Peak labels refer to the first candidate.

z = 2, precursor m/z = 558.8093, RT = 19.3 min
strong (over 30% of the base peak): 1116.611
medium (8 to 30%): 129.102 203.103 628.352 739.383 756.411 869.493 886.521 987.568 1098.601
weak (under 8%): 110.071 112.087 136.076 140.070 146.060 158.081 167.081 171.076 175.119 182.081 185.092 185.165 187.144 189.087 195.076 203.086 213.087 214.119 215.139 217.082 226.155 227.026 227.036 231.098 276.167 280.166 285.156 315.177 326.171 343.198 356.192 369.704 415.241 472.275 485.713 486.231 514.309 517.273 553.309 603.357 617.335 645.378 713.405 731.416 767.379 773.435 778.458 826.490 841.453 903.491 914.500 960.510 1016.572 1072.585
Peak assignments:
y1 +R	175.119
y2 +T	276.167
y5 +NVR	645.378
y6 +Q	773.435
y7 +L	886.521
y8 +T	987.568
b2 +ET	231.098
b7	841.453
y3-NH3	415.241
y4-NH3	514.309
y5-NH3	628.352
y6-NH3	756.411
y7-NH3	869.493
b2-H2O	213.087
b3-H2O	326.171
a2	203.103
prec	1116.611
int. TLQ	343.198
int. LQN	356.192
immonium R-NH3	112.087
Candidate: ETLQNVRTR
Chance of being right: 0.99
Next best: none
Mods: none; Elemental formula: C45H81N17O16; Calculated mass: 1115.6047 Da; Precursor error: -0.6 ppm; Matched intensity: 60%; Bond coverage: 6 of 8; Protein: Spartin (SPART, Q8N0X7); Residues: 83-91; Residues the ladder does not order: N5-R7

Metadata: The sample was obtained from Homo sapiens. The sample: material: lung tumor tissue; clinical group: non-small cell lung carcinoma; extract: MHC class I immunoprecipitation (W6/32), eluted peptides. The workflow contained no protease digestion step. The mass spectrometer used for acquisition was orbitrap.